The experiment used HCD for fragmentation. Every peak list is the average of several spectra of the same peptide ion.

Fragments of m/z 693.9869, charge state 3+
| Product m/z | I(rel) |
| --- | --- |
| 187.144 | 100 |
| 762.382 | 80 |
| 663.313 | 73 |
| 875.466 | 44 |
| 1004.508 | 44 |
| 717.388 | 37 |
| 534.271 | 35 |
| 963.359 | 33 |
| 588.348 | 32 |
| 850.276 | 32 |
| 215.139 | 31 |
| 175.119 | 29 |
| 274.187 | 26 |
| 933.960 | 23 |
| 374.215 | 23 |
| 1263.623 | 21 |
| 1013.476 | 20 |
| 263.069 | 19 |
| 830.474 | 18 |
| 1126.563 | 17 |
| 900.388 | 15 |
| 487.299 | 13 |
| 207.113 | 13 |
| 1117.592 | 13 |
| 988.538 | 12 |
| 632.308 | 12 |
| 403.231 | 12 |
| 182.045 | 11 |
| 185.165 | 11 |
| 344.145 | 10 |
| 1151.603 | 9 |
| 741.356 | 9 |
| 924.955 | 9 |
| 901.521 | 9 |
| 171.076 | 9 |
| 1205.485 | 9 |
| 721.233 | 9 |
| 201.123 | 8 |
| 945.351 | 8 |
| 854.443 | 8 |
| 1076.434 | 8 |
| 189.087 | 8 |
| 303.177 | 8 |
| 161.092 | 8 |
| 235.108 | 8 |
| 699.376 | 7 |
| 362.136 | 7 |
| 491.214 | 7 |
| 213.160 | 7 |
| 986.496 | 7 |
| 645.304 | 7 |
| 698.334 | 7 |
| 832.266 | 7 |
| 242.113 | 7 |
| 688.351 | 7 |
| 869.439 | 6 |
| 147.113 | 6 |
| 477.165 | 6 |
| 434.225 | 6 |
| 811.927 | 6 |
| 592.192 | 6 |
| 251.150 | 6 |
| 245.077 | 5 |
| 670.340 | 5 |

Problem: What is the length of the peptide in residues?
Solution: Peptide length = 17 residues.

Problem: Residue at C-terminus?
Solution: Arginine, i.e. R.

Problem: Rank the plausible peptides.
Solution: DM[Oxidation]VDDEELLELVEMEVR (confidence 0.99)

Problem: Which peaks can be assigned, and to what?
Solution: 175.119 y1+, 274.187 y2+, 403.231 y3+, 534.271 y4+, 663.313 y5+, 762.382 y6+, 875.466 y7+, 1004.508 y8+, 1117.592 y9+, 263.069 b2+, 362.136 b3+, 477.165 b4+, 592.192 b5+, 721.233 b6+, 850.276 b7+, 963.359 b8+, 1205.485 b10+, 645.304 y5-H2O+, 986.496 y8-H2O+, 832.266 b7-H2O+, 945.351 b8-H2O+, 185.165 int(LV-CO), 213.160 int(LV), 245.077 int(DE)

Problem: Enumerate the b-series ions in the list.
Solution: b2, b3, b4, b5, b6, b7, b8 and b10.